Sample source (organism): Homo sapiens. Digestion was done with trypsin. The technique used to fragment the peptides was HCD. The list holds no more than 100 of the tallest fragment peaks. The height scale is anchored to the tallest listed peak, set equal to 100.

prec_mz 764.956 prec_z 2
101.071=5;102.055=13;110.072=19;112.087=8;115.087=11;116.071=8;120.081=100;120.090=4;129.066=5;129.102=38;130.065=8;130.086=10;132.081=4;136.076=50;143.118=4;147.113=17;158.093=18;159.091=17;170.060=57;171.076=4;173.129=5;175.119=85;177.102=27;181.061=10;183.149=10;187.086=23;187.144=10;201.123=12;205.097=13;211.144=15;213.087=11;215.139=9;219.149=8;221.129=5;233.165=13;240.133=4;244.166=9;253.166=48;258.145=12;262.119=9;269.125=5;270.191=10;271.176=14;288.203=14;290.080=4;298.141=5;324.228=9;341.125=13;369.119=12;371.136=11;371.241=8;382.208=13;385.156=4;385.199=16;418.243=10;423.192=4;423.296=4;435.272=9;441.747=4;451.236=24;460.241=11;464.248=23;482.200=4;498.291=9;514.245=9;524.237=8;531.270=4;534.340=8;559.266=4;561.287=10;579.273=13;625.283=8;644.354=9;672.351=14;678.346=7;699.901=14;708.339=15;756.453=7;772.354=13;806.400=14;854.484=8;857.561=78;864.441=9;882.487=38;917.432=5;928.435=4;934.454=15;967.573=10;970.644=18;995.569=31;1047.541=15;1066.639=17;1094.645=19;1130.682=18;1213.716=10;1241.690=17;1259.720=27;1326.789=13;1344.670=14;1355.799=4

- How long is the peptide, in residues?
  A total of 12 residues.

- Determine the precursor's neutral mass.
  Computed: 1527.897 Da. Method: (m/z − 1.00728) × 2.

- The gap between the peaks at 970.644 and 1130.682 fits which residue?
  Here the gap is 160.038, a match for cysteine (C) with carbamidomethylation with its residue mass of 160.031.

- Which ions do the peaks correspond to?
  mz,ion
102.055,Imm-E
112.087,Imm-R-17
120.081,Imm-F
158.093,y1-17
175.119,y1
183.149,int(LP-28)
211.144,int(LP)
253.166,b2-17
270.191,b2
271.176,y2-17
288.203,y2
290.080,int(EC(cam))
324.228,int(LPL)
371.241,a3
382.208,b3-17
418.243,y3-17
423.296,int(PLIV)
435.272,y3
441.747,b7^2
498.291,b8^2
531.270,a4
534.340,y4
559.266,b4
644.354,a5
672.351,b5
699.901,y11-17^2
857.561,y7
882.487,b7
967.573,a8
970.644,y8
995.569,b8
1066.639,a9
1094.645,b9
1130.682,y9
1259.720,y10

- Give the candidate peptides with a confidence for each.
  - LREC(cam)LPLIVFLR	99%

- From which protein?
  Small ribosomal subunit protein eS4, Y isoform 1 (RPS4Y1, P22090), residues 38 to 49; it is shared, with other genes numbering 1.

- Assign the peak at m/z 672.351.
  m/z 672.351, ion b5, the first 5 residues (LRECL), charge 1+.

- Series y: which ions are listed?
  y1, y2, y3, y4, y7, y8, y9 and y10.